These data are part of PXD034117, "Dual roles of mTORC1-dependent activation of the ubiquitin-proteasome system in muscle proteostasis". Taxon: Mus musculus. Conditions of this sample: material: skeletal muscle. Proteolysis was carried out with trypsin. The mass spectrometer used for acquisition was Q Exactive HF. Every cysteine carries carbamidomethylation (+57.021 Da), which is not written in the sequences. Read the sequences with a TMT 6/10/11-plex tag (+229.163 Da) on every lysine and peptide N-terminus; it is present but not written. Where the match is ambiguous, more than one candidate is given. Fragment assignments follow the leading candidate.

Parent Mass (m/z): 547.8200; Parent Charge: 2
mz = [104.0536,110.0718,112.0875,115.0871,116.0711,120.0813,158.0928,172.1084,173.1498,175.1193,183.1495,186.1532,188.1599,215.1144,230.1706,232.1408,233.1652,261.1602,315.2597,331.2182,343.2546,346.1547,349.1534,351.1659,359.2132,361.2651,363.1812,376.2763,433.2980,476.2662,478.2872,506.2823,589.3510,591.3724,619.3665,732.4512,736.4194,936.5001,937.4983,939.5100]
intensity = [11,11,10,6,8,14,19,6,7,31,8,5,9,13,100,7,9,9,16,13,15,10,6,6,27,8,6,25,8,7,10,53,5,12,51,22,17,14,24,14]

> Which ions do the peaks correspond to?
175.12 y1 | 232.14 y2 | 363.18 y3 | 476.27 y4 | 589.35 y5 | 736.42 y6 | 359.21 b1 | 506.28 b2 | 619.37 b3 | 732.45 b4 | 158.09 y1-NH3 | 215.11 y2-NH3 | 346.15 y3-NH3 | 331.22 a1 | 478.29 a2 | 591.37 a3 | 233.17 internal FI-CO | 261.16 internal FI | 104.05 imm. M | 112.09 imm. R-NH3 | 120.08 imm. F | 230.17 tag ion

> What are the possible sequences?
- EFILMGR (prob. 0.99)

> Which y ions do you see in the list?
y1, y2, y3, y4, y5 and y6.

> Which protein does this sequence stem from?
Mitochondrial-processing peptidase subunit alpha (Pmpca, Q9DC61), residues 410 to 416.

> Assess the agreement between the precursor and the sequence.
The theoretical m/z is 547.8151, which gives an error of +8.9 ppm.

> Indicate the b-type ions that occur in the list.
b1, b2, b3 and b4.